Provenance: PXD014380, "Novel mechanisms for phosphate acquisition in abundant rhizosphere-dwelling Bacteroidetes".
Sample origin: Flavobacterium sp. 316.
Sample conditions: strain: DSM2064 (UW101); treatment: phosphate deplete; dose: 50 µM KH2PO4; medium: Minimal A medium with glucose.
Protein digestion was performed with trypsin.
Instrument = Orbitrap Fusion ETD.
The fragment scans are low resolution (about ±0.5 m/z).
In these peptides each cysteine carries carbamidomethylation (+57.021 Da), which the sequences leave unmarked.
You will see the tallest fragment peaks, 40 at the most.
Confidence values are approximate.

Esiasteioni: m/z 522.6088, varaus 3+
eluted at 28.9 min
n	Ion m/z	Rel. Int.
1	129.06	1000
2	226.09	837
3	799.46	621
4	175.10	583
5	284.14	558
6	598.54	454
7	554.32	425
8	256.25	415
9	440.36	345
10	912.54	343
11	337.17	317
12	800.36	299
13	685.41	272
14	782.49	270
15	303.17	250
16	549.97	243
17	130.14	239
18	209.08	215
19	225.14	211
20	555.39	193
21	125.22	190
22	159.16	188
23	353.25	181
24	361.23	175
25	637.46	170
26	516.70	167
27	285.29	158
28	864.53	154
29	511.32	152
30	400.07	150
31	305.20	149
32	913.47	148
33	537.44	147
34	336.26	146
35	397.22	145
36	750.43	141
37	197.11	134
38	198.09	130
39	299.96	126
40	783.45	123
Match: QNKPWLNMNHKR, probability 99%
Theoretical neutral mass: 1564.8045 Da | Precursor error: +0.0 ppm | Residues the ladder does not order: Q1-K3
Assigned peaks:
  175.10 y1
  303.17 y2
  440.36 y3
  554.32 y4
  685.41 y5
  799.46 y6
  912.54 y7
  305.20 y7+++
  549.97 y8++
  598.54 y9++
  225.14 b2-H2O
  226.09 b2-NH3
  353.25 b3-H2O
  750.43 b6-NH3
  864.53 b7-NH3
  516.70 parent-H2O+++
  159.16 imm(W)
  555.39 y4 isotope
  800.36 y6 isotope
  913.47 y7 isotope